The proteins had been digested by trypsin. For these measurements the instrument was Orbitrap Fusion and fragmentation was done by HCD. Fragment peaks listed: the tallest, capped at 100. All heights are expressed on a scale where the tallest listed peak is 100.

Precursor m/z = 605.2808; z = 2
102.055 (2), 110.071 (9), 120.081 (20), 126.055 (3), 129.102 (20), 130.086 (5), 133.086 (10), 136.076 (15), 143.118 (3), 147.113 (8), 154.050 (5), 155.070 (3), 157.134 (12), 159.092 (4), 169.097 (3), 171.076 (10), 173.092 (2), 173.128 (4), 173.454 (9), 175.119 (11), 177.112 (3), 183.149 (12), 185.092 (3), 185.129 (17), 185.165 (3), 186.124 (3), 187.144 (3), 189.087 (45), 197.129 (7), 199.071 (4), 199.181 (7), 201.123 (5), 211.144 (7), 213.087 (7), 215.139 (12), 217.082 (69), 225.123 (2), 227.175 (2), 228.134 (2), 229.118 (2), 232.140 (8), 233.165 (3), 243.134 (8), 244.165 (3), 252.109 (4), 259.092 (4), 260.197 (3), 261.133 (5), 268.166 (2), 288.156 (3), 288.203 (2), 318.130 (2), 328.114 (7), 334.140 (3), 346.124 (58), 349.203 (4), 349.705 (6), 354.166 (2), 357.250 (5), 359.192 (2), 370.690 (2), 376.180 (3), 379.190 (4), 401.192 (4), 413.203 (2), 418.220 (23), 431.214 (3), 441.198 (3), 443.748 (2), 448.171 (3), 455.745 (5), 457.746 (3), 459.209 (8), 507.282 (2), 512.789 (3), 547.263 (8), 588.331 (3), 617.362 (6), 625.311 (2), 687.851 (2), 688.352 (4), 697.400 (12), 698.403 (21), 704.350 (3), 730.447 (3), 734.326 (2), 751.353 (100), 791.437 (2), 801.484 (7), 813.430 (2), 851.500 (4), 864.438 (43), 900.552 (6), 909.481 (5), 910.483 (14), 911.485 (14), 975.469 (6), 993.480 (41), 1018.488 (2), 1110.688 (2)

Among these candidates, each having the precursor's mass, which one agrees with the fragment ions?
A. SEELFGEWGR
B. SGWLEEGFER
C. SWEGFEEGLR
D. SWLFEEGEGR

SEELFGEWGR, candidate A. The counts of b and y ions that match are 11 for A, 1 for B, 2 for C and 2 for D.

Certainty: 0.99
Explained peaks: imm(E) 102.055, imm(F) 120.081, imm(W) 159.092, y1 175.119, a2 189.087, b2-H2O 199.071, internal EL-CO 215.139, b2 217.082, internal EL-H2O 225.123, y2 232.140, internal EL 243.134, internal EE 259.092, a3 318.130, b3-H2O 328.114, internal FGE 334.140, b3 346.124, y6++ 376.180, y3-NH3 401.192, y3 418.220, a4 431.214, b4-H2O 441.198, b4 459.209, y4 547.263, y6-NH3 734.326, y6 751.353, y7 864.438, y8-H2O 975.469, y8 993.480